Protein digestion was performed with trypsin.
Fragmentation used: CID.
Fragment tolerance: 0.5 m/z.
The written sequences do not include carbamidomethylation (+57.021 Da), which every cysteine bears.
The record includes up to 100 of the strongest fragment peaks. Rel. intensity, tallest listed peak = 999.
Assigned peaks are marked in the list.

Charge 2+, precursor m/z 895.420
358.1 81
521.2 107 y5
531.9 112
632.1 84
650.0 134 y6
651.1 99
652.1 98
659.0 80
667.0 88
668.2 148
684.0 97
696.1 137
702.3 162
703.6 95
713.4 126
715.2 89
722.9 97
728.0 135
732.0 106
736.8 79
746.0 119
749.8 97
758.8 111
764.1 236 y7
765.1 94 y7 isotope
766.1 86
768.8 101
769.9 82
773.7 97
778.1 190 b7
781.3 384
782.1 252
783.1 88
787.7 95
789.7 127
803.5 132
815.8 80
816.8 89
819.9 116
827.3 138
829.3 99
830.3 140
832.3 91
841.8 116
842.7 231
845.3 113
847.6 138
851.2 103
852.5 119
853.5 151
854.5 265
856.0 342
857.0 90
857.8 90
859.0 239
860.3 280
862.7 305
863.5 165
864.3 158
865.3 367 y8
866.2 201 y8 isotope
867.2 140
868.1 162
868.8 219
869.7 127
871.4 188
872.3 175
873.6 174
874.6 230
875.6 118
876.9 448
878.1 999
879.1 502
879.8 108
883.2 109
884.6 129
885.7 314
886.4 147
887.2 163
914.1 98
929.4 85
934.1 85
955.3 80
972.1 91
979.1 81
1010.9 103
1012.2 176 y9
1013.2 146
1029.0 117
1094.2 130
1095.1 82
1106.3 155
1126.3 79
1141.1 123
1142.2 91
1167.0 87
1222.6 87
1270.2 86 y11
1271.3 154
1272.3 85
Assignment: YAITAEEFTNEM[Oxidation]VGAK
Confidence: strong, 90%
Not ruled out: none
Modified residues: oxidation on M12
Monoisotopic mass: 1788.8240 Da
Explained intensity: 10%
Bond coverage: 6 of 15
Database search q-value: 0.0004